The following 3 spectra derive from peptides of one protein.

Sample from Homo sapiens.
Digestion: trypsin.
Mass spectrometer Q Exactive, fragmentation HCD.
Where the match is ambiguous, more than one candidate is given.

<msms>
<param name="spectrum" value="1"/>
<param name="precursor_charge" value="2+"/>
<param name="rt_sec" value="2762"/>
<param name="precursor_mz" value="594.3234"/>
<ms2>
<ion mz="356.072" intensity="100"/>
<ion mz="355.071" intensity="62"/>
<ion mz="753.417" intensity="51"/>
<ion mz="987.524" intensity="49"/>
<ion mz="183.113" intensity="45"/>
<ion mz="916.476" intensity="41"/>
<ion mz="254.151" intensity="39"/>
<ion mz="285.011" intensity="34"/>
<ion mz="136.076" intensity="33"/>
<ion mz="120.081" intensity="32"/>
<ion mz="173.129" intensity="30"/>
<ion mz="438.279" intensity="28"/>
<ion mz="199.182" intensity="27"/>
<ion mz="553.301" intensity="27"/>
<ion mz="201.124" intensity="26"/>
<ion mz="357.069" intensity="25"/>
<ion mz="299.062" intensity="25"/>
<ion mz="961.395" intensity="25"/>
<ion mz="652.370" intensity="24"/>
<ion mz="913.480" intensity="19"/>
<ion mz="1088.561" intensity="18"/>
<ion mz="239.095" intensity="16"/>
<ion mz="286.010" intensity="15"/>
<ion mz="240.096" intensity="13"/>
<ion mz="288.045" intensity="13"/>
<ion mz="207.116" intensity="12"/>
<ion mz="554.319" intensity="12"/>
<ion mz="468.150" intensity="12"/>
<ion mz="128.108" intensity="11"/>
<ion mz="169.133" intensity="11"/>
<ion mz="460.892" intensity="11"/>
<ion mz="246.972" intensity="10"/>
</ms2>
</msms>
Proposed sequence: VTAYTVDVTGR[+6.0201] - high, 99%
Assigned peaks: 136.076 is imm Y, 173.129 is a2, 183.113 is b2-H2O, 201.124 is b2, 254.151 is b3-H2O, 438.279 is y4, 553.301 is y5, 652.370 is y6, 753.417 is y7, 916.476 is y8, 987.524 is y9, 1088.561 is y10

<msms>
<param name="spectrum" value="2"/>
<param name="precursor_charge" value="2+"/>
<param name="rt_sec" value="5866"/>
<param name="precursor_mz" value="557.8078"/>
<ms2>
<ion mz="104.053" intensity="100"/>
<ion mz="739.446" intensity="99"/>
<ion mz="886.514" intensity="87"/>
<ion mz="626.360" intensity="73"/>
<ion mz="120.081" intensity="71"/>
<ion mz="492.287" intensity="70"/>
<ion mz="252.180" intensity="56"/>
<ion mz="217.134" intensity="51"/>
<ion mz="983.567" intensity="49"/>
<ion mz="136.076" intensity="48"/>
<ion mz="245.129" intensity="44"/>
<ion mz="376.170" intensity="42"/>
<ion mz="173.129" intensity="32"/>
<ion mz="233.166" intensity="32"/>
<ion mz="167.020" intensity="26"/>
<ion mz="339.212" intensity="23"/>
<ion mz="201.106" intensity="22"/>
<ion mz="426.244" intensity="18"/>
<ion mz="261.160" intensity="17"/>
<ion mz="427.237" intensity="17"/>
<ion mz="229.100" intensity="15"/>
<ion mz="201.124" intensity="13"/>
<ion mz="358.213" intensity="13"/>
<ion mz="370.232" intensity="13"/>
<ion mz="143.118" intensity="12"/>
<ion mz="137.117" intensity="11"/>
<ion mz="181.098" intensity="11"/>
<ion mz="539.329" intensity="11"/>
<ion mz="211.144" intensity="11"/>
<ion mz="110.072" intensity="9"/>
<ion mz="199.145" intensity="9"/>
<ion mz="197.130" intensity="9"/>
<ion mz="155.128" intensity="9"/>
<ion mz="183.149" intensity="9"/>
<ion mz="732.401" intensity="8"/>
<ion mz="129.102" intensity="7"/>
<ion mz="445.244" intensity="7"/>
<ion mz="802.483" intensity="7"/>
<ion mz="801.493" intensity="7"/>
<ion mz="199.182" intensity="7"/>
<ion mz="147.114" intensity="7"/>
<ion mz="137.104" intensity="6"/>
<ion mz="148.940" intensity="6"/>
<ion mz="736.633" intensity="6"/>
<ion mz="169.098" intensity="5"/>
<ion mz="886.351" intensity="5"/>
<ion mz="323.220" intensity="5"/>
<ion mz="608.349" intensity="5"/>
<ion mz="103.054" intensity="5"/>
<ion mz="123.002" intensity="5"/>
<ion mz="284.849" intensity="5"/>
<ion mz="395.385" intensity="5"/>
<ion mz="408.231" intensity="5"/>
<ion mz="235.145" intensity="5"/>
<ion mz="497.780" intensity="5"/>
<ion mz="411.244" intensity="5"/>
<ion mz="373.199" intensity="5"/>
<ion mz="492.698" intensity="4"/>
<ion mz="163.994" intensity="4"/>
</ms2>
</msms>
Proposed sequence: MPFLSISSPK[+8.0142] - high, 99%
Assigned peaks: 104.053 is imm M, 120.081 is imm F, 137.117 is y1-H2O, 155.128 is y1, 173.129 is LS-CO internal, 201.106 is a2, 201.124 is LS internal, 217.134 is PF-CO internal, 229.100 is b2, 245.129 is PF internal, 252.180 is y2, 261.160 is y5-H2O++, 339.212 is y3, 358.213 is PFL internal, 376.170 is b3, 408.231 is y4-H2O, 426.244 is y4, 445.244 is PFLS internal, 492.287 is y9++, 539.329 is y5, 608.349 is y6-H2O, 626.360 is y6, 739.446 is y7, 886.514 is y8, 983.567 is y9

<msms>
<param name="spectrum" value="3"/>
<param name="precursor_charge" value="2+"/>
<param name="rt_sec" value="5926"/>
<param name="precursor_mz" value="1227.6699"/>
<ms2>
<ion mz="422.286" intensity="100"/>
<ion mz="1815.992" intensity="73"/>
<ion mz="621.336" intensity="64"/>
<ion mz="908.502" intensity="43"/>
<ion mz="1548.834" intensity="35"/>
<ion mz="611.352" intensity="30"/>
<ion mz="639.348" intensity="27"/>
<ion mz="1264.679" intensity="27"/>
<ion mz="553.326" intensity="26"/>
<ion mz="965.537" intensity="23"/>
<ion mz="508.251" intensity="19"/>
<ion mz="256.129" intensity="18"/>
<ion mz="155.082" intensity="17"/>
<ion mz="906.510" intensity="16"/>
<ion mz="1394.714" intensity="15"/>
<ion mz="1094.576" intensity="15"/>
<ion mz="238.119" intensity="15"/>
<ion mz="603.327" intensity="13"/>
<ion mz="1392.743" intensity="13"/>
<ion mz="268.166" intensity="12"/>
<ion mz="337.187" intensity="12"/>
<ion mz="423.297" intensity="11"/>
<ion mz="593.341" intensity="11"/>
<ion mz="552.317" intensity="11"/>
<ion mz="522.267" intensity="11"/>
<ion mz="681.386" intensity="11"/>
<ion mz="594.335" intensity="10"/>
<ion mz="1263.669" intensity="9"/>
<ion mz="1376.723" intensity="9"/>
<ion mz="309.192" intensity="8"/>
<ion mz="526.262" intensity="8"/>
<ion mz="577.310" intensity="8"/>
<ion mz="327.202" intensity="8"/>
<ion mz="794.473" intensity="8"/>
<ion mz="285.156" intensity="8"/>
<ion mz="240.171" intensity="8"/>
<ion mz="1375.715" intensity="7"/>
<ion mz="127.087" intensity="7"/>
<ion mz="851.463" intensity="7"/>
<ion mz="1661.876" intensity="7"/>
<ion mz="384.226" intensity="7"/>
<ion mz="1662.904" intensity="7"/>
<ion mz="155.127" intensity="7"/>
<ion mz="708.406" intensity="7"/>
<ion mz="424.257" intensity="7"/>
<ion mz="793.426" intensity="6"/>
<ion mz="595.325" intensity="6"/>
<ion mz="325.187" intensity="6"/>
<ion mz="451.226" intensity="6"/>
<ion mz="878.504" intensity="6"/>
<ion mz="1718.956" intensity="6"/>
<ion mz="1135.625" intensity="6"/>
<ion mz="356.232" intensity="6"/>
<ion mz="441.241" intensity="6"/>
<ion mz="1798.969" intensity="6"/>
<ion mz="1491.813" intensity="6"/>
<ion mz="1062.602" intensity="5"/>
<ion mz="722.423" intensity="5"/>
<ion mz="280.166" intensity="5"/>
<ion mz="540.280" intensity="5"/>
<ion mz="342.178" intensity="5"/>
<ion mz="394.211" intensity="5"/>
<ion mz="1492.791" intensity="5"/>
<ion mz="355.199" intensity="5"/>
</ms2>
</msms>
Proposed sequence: GPTVGGGLPGIGVQGLEGNLQMPGIK[+8.0142] - high, 99%
Assigned peaks: 127.087 is a2, 155.082 is b2, 155.127 is y1, 238.119 is b3-H2O, 256.129 is b3, 268.166 is GLP internal, 285.156 is GVQ internal, 325.187 is GGLP internal, 327.202 is a4, 337.187 is b4-H2O, 342.178 is GVQG internal, 355.199 is b4, 394.211 is b5-H2O, 422.286 is y4, 424.257 is PGIGV internal, 451.226 is b6-H2O, 508.251 is b7-H2O, 526.262 is b7, 552.317 is PGIGVQ internal, 553.326 is y5, 611.352 is a8, 621.336 is b8-H2O, 639.348 is b8, 681.386 is y6, 793.426 is b10, 794.473 is y7, 851.463 is y17-NH3++, 906.510 is b11, 908.502 is y8, 965.537 is y9, 1062.602 is b13, 1094.576 is y10, 1264.679 is y12, 1375.715 is y13-NH3, 1376.723 is y13-NH3 iso1, 1392.743 is y13, 1491.813 is y14, 1548.834 is y15, 1718.956 is y17, 1798.969 is y18-NH3, 1815.992 is y18

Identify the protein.
Neuroblast differentiation-associated protein AHNAK (AHNAK, Q09666).